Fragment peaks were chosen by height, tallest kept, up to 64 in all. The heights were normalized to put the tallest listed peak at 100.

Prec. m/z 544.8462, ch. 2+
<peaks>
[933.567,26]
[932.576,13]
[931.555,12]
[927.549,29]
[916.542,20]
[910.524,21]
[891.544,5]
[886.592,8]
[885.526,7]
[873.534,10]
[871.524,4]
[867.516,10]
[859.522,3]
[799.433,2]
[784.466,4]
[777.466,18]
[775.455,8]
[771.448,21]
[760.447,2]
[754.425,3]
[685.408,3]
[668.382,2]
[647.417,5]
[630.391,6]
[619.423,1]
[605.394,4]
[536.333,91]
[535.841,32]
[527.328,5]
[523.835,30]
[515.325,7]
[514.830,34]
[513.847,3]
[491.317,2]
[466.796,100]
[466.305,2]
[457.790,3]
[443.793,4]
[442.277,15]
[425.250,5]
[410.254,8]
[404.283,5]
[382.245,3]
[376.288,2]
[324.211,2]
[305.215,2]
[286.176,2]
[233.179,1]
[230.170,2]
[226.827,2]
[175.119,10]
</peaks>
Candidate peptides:
* (+304.21)-VSRPGLR (fairly confident, 85%)
Modified residues: a TMTpro tag on the N-terminus
Calculated mass: 1087.6787 Da
Bond coverage: 4 of 6
Stretches of unproven order: P4-L6
Peak labels: 175.119 = y1, 305.215 = tag ion, 376.288 = a1, 404.283 = b1, 425.250 = y4-17, 442.277 = y4, 457.790 = b6^2, 491.317 = b2, 535.841 = p-18^2, 536.333 = p-17^2, 619.423 = a3, 630.391 = b3-17, 647.417 = b3, 668.382 = y6-17, 685.408 = y6, 784.466 = b5-17

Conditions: Protein digestion was performed with trypsin. Recorded on Orbitrap Fusion Lumos.